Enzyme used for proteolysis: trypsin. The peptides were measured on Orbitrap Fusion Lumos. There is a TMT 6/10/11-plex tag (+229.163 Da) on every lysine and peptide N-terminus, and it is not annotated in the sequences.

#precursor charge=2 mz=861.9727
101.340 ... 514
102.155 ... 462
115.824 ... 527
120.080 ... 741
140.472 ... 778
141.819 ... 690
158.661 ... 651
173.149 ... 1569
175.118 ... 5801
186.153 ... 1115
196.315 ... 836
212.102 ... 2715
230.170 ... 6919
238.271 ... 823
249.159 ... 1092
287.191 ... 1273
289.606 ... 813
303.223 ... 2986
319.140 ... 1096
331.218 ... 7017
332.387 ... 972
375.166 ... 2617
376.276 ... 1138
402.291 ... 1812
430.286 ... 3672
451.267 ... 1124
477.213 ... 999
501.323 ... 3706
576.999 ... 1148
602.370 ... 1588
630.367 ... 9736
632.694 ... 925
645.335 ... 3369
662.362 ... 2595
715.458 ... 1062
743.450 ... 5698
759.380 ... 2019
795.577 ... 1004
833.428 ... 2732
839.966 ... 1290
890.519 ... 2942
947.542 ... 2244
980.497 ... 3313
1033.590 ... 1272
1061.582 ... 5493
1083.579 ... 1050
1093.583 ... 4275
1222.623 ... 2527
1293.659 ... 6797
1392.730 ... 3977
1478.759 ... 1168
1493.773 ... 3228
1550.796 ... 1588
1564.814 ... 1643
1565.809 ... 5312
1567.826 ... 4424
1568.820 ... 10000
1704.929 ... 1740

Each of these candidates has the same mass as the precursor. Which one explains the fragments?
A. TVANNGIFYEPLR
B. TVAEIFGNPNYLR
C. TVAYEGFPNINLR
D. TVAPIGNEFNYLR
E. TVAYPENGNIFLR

B
How many b and y ions does each candidate match? 7 for A, 17 for B, 7 for C, 8 for D and 7 for E.

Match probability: 99%
Assignments: y1 175.12, y3 451.27, y5 662.36, y7 833.43, y8 980.50, y9 1093.58, y10 1222.62, y11 1293.66, y12 1392.73, b1 331.22, b2 430.29, b3 501.32, b4 630.37, b5 743.45, b6 890.52, b7 947.54, b8 1061.58, y5-NH3 645.34, y6-NH3 759.38, a1 303.22, a2 402.29, a4 602.37, a5 715.46, a8 1033.59, int NP 212.10, int FGN 319.14, int PNY 375.17, Imm-F 120.08, whole tag 230.17